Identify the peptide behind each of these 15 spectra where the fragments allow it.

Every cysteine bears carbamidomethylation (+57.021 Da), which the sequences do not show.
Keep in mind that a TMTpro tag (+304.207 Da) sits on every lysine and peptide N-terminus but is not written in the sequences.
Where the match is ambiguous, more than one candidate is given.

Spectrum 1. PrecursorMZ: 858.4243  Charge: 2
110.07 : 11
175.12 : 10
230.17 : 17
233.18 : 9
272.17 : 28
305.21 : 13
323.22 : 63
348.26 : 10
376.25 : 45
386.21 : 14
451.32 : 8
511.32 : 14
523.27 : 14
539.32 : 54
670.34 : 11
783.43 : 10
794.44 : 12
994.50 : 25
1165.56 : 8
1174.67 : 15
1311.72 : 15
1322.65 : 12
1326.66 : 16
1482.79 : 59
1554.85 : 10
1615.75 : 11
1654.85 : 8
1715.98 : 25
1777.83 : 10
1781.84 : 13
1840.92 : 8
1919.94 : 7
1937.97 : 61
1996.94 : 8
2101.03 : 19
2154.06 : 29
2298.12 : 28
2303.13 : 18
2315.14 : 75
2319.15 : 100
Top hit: no peptide assigned

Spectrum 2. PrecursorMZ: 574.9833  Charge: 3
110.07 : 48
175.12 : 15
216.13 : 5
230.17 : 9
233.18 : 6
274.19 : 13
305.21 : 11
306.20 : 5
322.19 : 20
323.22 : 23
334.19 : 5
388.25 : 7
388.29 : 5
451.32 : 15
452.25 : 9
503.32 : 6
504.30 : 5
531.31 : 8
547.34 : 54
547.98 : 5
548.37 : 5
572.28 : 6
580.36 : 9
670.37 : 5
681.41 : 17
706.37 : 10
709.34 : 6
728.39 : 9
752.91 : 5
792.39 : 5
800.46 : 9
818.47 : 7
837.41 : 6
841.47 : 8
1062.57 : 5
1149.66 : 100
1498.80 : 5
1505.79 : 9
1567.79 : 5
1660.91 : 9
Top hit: M(ox)PENLHTEK
Confidence: 95%
Calculated mass: 1721.9268 Da
Bonds covered: 6 of 8
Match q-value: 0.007
Fragment annotation: 110.07 imm H, 305.21 cleaved tag, 451.32 y1, 452.25 b1, 580.36 y2, 681.41 y3, 728.39 b4-CH4SO, 792.39 b4, 800.46 y4-H2O, 818.47 y4, 841.47 b5-CH4SO

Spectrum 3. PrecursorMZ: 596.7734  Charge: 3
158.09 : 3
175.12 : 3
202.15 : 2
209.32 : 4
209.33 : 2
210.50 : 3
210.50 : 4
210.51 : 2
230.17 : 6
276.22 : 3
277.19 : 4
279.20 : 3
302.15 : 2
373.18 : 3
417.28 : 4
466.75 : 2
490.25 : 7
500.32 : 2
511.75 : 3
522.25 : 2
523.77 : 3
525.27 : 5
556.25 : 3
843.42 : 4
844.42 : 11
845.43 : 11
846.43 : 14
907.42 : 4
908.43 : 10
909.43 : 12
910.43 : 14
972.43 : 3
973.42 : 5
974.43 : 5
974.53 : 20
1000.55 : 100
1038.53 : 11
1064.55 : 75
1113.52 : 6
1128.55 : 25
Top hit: no reliable match

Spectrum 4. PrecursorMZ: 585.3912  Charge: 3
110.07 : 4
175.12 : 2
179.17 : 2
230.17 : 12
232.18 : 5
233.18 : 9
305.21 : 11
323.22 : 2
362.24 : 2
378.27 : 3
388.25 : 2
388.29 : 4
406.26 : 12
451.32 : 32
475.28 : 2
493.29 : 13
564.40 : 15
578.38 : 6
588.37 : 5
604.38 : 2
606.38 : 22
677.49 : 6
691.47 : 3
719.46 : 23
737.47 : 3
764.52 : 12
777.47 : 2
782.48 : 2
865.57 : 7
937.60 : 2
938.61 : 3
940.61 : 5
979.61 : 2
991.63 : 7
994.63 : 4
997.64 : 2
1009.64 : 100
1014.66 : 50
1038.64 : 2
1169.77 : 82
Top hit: no confident match

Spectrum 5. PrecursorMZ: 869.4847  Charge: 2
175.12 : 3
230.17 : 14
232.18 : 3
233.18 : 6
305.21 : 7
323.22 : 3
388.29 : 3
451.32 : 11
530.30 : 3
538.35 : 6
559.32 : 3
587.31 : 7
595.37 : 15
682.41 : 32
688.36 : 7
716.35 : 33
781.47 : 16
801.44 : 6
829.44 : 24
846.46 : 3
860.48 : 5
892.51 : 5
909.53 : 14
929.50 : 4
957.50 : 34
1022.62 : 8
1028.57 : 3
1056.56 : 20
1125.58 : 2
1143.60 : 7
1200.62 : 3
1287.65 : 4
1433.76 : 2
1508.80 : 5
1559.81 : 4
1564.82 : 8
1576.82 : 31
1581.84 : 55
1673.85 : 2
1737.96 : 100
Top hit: not identified

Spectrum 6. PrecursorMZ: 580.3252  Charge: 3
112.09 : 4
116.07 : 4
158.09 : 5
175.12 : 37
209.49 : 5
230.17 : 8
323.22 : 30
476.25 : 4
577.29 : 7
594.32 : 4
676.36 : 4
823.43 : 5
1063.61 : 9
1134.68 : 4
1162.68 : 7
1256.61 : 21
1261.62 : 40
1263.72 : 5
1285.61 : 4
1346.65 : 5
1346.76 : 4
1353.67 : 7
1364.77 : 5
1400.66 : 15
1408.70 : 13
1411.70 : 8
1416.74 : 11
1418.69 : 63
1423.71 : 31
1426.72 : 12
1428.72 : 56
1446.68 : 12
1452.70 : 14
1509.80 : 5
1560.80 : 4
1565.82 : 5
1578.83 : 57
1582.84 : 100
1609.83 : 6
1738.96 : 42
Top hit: unassigned

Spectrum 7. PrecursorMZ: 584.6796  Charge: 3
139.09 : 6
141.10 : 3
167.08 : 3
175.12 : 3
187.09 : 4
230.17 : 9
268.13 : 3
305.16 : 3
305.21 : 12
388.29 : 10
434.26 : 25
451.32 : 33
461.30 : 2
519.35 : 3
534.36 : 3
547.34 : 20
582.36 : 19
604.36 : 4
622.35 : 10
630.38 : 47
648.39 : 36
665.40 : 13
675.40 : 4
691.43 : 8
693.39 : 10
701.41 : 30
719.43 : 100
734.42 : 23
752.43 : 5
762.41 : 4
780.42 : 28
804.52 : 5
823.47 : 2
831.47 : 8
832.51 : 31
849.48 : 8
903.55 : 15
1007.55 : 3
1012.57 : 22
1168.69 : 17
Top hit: unassigned

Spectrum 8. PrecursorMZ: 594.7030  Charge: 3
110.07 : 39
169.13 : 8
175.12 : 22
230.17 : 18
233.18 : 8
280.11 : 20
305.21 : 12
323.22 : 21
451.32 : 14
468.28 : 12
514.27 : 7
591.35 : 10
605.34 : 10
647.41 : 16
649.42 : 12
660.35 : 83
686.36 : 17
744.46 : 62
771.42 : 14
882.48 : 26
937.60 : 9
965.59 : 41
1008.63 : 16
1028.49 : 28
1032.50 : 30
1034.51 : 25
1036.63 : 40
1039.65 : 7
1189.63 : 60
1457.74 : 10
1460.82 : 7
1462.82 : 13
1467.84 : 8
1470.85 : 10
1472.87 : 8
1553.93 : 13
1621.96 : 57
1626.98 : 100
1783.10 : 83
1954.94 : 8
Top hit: no reliable match

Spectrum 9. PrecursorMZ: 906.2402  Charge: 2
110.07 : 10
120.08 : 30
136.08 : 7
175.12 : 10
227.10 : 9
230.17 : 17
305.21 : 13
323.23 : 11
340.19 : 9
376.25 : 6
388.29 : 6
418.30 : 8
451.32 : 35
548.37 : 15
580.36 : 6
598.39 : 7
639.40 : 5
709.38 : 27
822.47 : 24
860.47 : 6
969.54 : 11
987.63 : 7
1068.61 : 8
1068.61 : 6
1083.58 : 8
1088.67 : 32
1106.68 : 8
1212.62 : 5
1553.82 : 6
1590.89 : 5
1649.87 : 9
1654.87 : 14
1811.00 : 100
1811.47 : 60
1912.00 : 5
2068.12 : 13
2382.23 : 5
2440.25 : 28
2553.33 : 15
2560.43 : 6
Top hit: none found

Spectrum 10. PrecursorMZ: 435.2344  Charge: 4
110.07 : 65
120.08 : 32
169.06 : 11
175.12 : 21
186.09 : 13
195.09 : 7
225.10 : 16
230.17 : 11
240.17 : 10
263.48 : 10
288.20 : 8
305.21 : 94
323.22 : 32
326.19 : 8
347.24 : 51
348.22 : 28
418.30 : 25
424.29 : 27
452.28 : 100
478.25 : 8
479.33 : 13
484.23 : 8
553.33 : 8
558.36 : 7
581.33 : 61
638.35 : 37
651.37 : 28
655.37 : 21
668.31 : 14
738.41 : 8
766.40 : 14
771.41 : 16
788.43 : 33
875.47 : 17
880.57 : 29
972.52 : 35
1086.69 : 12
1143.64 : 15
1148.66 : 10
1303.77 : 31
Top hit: no peptide assigned

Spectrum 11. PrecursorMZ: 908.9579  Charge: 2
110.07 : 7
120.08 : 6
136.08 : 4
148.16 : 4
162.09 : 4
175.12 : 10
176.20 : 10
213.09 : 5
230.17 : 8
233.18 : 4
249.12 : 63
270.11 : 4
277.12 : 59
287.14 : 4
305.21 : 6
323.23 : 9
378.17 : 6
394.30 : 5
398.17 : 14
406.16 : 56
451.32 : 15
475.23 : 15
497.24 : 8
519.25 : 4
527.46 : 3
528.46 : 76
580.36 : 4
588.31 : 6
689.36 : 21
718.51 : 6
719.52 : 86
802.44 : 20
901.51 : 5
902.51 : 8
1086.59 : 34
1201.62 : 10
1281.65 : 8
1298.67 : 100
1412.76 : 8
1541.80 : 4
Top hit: unassigned

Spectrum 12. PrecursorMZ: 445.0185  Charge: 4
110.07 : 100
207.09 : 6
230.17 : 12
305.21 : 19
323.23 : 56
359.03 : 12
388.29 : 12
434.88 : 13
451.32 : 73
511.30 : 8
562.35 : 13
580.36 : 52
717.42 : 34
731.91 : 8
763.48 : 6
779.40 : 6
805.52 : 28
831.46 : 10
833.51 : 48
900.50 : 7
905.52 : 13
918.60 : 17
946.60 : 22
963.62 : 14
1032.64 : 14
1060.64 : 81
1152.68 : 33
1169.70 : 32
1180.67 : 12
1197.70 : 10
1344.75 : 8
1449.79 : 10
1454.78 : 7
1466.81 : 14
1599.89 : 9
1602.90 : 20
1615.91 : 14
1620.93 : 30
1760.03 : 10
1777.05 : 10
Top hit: unidentified

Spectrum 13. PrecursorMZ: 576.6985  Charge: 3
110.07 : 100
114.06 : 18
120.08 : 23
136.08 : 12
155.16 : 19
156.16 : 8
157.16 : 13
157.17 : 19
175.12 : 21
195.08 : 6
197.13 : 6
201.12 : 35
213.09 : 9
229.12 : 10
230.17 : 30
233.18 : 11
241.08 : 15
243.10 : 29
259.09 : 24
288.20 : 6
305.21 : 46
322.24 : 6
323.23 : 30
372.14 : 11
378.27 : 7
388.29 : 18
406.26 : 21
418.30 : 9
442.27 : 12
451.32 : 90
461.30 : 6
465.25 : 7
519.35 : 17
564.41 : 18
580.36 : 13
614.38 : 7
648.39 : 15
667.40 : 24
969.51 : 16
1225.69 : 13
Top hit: no confident match

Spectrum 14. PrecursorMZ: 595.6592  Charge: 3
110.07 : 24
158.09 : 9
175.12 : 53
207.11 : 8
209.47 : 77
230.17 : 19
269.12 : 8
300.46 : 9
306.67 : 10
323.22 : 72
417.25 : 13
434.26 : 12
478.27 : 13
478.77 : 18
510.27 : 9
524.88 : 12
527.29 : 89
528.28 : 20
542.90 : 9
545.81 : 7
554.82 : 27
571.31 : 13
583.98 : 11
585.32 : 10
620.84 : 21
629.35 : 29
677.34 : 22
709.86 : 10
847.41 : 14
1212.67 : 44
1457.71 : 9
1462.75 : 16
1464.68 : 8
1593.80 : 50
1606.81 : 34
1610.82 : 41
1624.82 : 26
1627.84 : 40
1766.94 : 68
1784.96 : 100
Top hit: no peptide assigned

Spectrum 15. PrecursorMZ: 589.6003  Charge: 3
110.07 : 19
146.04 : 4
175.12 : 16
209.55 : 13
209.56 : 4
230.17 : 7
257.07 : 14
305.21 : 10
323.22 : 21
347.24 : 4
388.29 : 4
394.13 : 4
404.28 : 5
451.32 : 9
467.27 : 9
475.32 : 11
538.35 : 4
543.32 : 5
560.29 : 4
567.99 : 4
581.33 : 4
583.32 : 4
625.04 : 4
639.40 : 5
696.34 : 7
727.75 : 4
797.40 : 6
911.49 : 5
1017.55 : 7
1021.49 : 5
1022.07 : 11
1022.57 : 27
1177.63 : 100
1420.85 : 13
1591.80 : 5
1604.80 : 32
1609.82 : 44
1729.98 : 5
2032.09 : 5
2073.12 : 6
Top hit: unidentified

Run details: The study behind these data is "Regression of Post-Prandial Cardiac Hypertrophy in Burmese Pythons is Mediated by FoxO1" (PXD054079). In terms of species, the sample is from Python bivittatus. The digesting enzyme was trypsin. Instrument used: Q Exactive HF-X. Processing: isotope clusters collapsed and converted to charge 1; other peaks left as measured.